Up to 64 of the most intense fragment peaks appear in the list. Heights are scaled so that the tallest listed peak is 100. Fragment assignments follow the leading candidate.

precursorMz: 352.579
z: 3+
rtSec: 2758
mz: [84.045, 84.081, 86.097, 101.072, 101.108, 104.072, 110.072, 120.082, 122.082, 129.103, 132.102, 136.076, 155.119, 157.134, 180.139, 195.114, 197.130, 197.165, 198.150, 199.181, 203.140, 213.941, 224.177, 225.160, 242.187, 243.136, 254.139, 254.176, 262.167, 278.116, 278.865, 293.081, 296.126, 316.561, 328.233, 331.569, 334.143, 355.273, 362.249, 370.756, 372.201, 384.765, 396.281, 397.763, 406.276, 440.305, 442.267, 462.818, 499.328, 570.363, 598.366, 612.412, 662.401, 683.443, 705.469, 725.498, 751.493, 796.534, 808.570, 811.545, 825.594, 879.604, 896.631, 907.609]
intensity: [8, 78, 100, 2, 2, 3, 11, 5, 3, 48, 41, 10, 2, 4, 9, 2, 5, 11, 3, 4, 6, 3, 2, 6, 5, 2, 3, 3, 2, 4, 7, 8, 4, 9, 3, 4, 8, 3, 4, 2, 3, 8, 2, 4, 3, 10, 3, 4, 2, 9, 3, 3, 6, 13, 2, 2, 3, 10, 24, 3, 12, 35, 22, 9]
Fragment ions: 84.045 -> immonium Q-NH3 | 84.081 -> immonium K-NH3 | 86.097 -> immonium L/I | 101.072 -> immonium Q | 101.108 -> a1 | 132.102 -> y1 | 224.177 -> b2-H2O | 225.160 -> b2-NH3 | 242.187 -> b2 | 355.273 -> b3 | 397.763 -> b7-NH3 2+ | 406.276 -> b7 2+ | 442.267 -> internal QLSL | 462.818 -> b8 2+ | 683.443 -> y6-H2O | 796.534 -> y7-H2O | 811.545 -> b7 | 907.609 -> b8-NH3
Leading candidate: KILKQLSLL
How sure: toss-up
Alternatives: KLLKKEIAL [long shot]
Different peptides fit this precursor.
Precursor neutral mass: 1054.715 Da

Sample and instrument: Organism(s): Homo sapiens. The sample: extract: MHC class I immunoprecipitated peptides. Undigested sample; no protease applied. The spectra were recorded on orbitrap.